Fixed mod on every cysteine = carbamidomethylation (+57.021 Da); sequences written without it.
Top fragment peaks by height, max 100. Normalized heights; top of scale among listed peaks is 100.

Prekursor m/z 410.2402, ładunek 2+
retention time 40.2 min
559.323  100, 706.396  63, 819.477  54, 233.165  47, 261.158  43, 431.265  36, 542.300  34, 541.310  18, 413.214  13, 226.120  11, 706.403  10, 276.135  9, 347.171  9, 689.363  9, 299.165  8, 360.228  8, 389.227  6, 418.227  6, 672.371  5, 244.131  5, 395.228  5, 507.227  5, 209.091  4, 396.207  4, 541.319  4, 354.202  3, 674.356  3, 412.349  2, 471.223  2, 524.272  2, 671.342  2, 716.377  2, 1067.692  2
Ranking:
- LFQAVNK (prob. 99%)
PTMs: none | Chemical formula: C38H62N10O10 | Monoisotopic mass: 818.4650 Da | Precursor error: +1.0 ppm | Explained intensity: 83% | Protein match: Cytochrome b-c1 complex subunit 2, mitochondrial (uqcrc2.L, Q6DE33) | Protein's organism: Xenopus laevis | Measured neutral mass: 818.466 Da
Peak annotations: 233.165 a2, 244.131 y2-NH3, 261.158 b2, 276.135 internal FQ, 360.228 y3, 389.227 b3, 413.214 internal QAVN, 431.265 y4, 541.310 b5-H2O, 542.300 b5-NH3, 559.323 b5, 689.363 y6-NH3, 706.396 y6, 819.477 precursor

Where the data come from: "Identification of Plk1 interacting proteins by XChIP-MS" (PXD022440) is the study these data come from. The sample was taken from Xenopus laevis. The digesting enzyme was trypsin. Instrument used: TripleTOF 4600.